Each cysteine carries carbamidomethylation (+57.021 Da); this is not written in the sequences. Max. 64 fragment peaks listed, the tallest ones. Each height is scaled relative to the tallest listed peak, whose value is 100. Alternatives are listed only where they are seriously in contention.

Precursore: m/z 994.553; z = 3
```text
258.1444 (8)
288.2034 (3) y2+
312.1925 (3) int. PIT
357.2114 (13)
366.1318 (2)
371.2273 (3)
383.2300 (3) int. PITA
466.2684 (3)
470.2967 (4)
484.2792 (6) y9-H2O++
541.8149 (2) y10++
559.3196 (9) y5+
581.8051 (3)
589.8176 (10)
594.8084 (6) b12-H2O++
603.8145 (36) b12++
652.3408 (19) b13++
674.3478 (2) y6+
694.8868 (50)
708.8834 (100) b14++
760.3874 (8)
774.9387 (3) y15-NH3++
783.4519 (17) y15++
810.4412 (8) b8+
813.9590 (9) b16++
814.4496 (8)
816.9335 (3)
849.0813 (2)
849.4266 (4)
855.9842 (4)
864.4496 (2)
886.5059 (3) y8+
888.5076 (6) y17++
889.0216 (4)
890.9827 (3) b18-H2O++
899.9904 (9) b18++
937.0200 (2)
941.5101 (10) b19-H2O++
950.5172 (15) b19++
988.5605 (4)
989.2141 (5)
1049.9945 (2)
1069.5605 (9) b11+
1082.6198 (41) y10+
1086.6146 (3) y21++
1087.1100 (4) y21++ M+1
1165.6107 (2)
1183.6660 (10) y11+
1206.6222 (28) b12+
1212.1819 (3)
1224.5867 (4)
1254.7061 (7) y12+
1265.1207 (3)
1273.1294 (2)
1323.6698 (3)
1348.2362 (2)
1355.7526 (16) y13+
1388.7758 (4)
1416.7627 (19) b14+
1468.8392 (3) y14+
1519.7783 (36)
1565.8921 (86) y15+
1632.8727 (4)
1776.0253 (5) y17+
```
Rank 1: GLAVTRPDGTTHPIPITATPVVLDAAEIR (prob. 99%)
Modified residues: none; Theoretical neutral mass: 2980.6346 Da; Explained intensity: 71%; Bond coverage: 14 of 28; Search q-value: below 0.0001; Protein: Carboxylate--amine ligase (HNV28_26600, A0A7Y4IM89); Residues: 27-55; Measured neutral mass: 2980.637 Da

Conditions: Sample source (organism): Myxococcus xanthus. Conditions of this sample: material: cells; treatment: biotin 100 µM and cephalexin 35 µg/ml; time: 4 h; medium: 1% CTT liquid medium; extract: streptavidin enrichment of biotinylated proteins, on-bead tryptic digest. Enzymatic digestion was performed using trypsin. The instrument in this experiment was Orbitrap Exploris 480; ions were fragmented by HCD.